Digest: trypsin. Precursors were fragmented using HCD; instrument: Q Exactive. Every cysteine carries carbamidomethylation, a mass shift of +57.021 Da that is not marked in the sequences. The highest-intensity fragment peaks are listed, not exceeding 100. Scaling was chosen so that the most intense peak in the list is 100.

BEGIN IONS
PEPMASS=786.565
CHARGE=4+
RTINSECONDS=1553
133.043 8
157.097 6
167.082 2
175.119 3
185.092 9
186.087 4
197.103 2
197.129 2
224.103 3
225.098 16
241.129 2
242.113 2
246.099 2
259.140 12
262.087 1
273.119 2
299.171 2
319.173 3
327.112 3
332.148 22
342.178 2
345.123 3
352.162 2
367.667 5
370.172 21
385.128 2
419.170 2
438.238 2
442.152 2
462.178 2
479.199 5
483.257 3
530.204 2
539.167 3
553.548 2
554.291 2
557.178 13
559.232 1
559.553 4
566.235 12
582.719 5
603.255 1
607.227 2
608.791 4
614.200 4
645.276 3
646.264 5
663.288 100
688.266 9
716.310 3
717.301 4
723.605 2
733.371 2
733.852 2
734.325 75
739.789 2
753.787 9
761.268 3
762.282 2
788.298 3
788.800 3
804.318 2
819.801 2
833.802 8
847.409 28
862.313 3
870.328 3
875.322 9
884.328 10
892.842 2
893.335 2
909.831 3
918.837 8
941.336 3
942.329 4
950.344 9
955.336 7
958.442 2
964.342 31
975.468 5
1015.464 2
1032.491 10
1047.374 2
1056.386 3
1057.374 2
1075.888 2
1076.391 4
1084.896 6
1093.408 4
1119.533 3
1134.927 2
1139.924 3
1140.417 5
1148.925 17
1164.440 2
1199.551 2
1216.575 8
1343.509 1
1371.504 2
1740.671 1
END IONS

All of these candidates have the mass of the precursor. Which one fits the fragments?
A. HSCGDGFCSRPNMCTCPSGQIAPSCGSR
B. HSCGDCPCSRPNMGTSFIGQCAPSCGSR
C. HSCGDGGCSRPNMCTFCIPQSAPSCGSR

A
The number of matched b and y ions is 30 for A, 12 for B and 13 for C.

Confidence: confident
Ion assignments: 663.29 y6 | 734.33 y7 | 964.34 b16^2 | 847.41 y8 | 332.15 y6^2 | 370.17 int(PSGQ) | 1148.93 b20^2 | 225.10 b2 | 557.18 b5 | 566.24 y5 | 884.33 b15^2 | 1032.49 y10 | 688.27 b12^2 | 753.79 b13^2 | 875.32 b15-H2O^2 | 185.09 int(PS) | 133.04 imm C(cam) | 833.80 b14^2 | 1216.58 y12 | 955.34 b16-H2O^2 | 1084.90 b19^2 | 157.10 int(PS-CO) | 975.47 y9 | 646.26 y6-NH3 | 367.67 y7^2 | 582.72 b10^2 | 1140.42 b20-NH3^2 | 479.20 y4 | 186.09 int(GQ) | 608.79 y12^2 | 717.30 y7-NH3 | 614.20 b6 | 1076.39 b19-NH3^2 | 224.10 int(PSG-H2O) | 175.12 y1 | 1056.39 b18^2 | 319.17 y3 | 761.27 b7 | 716.31 y7-H2O | 645.28 y6-H2O | 483.26 int(PSGQI) | 327.11 int(CPS-H2O) | 1139.92 b20-H2O^2 | 345.12 int(CPS) | 539.17 b5-H2O | 554.29 int(PSGQIA) | 242.11 int(PSG) | 1075.89 b19-H2O^2 | 1015.46 y10-NH3 | 167.08 int(PS-H2O) | 1047.37 b18-H2O^2 | 273.12 int(SGQ) | 723.61 b19^3 | 299.17 int(GQI) | 1199.55 y12-NH3 | 1164.44 b10 | 197.10 a2 | 958.44 y9-NH3 | 462.18 y4-NH3 | 385.13 b3 | 442.15 b4 | 262.09 int(CT)